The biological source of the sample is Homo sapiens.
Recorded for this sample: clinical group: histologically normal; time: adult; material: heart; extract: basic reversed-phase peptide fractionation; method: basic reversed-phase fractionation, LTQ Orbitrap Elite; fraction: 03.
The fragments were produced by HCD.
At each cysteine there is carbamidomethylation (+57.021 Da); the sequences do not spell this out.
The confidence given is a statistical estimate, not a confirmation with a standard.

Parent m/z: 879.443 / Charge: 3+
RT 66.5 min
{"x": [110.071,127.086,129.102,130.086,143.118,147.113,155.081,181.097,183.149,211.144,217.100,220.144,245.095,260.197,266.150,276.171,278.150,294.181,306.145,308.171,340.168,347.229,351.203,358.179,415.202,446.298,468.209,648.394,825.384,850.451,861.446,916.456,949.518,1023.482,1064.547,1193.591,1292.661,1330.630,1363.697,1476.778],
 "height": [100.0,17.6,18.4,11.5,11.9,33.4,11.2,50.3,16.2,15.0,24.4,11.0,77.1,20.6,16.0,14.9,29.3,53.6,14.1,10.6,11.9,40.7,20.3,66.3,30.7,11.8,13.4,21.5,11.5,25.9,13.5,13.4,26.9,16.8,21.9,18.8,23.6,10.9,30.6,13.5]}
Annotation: 147.11 y1 +K; 260.20 y2 +L; 347.23 y3 +S; 446.30 y4 +V; 648.39 y6 +TT; 850.45 y8 +SD; 949.52 y9 +V; 1064.55 y10 +D; 1193.59 y11 +E; 1292.66 y12 +V; 1363.70 y13 +A; 1476.78 y14 +L; 245.10 b2 +M(+15.99)P; 358.18 b3 +I; 415.20 b4 +G; 825.38 b8; 1023.48 b10 +PT; 129.10 y1-H2O; 130.09 y1-NH3; 181.10 b2-CH4SO; 294.18 b3-CH4SO; 340.17 b3-H2O; 351.20 b4-CH4SO; 217.10 a2; 127.09 internal GP-CO; 155.08 internal GP; 183.15 internal PI-CO; 211.14 internal PI; 110.07 imm(H)
Best candidate: M(+15.99)PIGPPSEPTHLAVEDVSDTTVSLK (confidence 99%)
Modified residues: oxidation on M1
Matched intensity: 84%
Protein: Myosin-binding protein C, cardiac-type (MYBPC3, Q14896)
Neutral mass: 2635.307 Da